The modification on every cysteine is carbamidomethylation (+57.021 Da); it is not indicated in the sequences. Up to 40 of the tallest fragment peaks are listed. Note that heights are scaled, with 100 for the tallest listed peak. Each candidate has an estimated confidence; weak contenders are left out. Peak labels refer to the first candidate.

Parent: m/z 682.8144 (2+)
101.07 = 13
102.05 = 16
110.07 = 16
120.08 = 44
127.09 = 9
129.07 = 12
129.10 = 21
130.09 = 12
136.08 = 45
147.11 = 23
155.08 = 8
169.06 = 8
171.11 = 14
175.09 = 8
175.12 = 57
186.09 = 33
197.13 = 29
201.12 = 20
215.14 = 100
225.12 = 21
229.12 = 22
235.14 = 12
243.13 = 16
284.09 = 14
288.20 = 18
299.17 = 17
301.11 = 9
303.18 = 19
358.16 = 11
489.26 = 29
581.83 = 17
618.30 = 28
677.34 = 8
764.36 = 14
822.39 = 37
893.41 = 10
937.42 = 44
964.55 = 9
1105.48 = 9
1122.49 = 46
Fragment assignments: 101.07 [imm. Q], 102.05 [a1], 120.08 [imm. F], 171.11 [internal IG], 175.12 [y1], 186.09 [internal GQ], 215.14 [a2], 225.12 [b2-H2O], 243.13 [b2], 299.17 [internal IGQ], 301.11 [internal GQD], 303.18 [y2], 489.26 [y3], 618.30 [y4], 822.39 [y6], 937.42 [y7], 1105.48 [y9-NH3], 1122.49 [y9]
Putative peptide: EIGQDGFEWQR
ID confidence: 0.99
Mods: none | Explained intensity: 61% | Residues whose order the peaks leave open: E1-I2, G3-Q4, G6-F7

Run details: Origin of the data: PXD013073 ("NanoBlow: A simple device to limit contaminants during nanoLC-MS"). Source organism: Mus musculus. Sample details: material: brain tryptic digest; dose: 100 ng peptide injected. The peptides come from proteins digested with trypsin. Measured on Q Exactive (HCD).